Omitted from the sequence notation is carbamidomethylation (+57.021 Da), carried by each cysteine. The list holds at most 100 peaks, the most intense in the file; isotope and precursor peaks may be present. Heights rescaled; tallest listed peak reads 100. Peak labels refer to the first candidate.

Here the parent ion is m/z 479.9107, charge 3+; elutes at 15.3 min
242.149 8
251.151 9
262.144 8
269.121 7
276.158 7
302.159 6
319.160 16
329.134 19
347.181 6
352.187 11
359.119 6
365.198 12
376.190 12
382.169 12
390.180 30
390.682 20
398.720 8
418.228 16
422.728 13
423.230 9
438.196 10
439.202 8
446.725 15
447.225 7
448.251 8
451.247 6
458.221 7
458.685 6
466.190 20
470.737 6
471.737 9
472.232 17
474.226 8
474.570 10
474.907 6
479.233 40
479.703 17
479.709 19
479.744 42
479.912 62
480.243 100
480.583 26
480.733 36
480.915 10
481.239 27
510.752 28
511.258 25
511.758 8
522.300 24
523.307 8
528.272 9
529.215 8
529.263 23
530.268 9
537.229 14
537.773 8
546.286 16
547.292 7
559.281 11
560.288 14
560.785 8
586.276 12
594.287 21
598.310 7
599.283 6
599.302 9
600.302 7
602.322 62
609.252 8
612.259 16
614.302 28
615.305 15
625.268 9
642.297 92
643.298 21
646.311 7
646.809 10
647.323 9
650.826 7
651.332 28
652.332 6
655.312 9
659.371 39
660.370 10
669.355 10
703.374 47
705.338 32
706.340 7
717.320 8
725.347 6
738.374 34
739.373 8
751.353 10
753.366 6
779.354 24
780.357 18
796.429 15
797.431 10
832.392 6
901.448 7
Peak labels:
y2 +DK	262.144
y3 +G	319.160
y4 +V	418.228
y5 +Q	546.286
y6 +I	659.371
y7 +H	796.429
y7 2+	398.720
y10 2+ +NNY	594.287
y11 2+ +L	650.826
b2 +HL	251.151
b3 +N	365.198
b5 +NY	642.297
b6 +H	779.354
b6 2+	390.180
b7 2+ +I	446.725
b8 2+ +Q	510.752
b9 2+ +V	560.288
b11 2+ +GD	646.311
y5-H2O	528.272
y5-NH3	529.263
y8-NH3 2+	471.737
b3-H2O	347.181
b5-NH3	625.268
a5	614.302
precursor 3+	479.912
internal NNYH	529.215
b6 2+ isotope	390.682
b7 2+ isotope	447.225
precursor 3+ isotope	480.243
y5-NH3 isotope	530.268
y5 isotope	547.292
b9 2+ isotope	560.785
a5 isotope	615.305
b5 isotope	643.298
b11 2+ isotope	646.809
y6 isotope	660.370
b6 isotope	780.357
y7 isotope	797.431
Putative peptide: HLNNYHIQVGDK
Estimated probability: 0.99
Mods: none
Calculated monoisotopic mass: 1436.7161 Da
Cleavages seen: 10 of 11
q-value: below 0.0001
Residues the ladder does not order: N4-Y5

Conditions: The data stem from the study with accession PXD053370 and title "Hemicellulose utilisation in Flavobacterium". The sample was sourced from Flavobacterium sp. F52. Sample conditions: strain: DSM2064 (UW101); material: whole cells; medium: minimal A medium with xyloglucan. Proteins were cut into peptides with trypsin. MS instrument: Orbitrap Fusion.